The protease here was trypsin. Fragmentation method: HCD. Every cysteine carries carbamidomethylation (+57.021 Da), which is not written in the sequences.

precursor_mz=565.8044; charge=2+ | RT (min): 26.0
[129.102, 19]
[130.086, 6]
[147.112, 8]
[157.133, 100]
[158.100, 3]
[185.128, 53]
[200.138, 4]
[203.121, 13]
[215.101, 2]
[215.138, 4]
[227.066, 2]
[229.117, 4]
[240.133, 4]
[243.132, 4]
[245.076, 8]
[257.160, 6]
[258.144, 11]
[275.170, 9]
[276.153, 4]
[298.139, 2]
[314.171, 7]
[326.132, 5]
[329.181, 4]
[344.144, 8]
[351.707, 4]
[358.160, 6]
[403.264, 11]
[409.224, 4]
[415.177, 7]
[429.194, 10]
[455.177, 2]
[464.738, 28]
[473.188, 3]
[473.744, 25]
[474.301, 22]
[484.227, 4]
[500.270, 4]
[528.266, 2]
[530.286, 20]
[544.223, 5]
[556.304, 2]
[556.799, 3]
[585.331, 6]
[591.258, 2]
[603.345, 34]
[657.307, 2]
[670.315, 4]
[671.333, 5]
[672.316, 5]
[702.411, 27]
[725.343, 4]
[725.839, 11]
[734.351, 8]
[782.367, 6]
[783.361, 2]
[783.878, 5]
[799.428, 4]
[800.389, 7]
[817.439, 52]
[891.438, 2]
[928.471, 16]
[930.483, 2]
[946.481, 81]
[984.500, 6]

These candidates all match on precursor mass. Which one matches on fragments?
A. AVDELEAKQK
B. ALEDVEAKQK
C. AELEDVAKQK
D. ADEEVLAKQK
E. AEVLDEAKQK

B fits best.

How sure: almost certain
Ions assigned: 147.11 y1, 275.17 y2, 403.26 y3, 474.30 y4, 603.35 y5, 702.41 y6, 351.71 y6++, 817.44 y7, 409.22 y7++, 946.48 y8, 473.74 y8++, 530.29 y9++, 185.13 b2, 314.17 b3, 429.19 b4, 528.27 b5, 657.31 b6, 984.50 b9, 129.10 y1-H2O, 130.09 y1-NH3, 257.16 y2-H2O, 258.14 y2-NH3, 585.33 y5-H2O, 799.43 y7-H2O, 928.47 y8-H2O, 464.74 y8-H2O++, 157.13 a2, 500.27 a5, 556.80 p-H2O++, 200.14 int AK, 215.10 int DV, 215.14 int LE-CO, 227.07 int ED-H2O, 229.12 int VE, 243.13 int LE, 245.08 int ED, 326.13 int EDV-H2O, 329.18 int EAK, 344.14 int EDV, 358.16 int LED, 473.19 int EDVE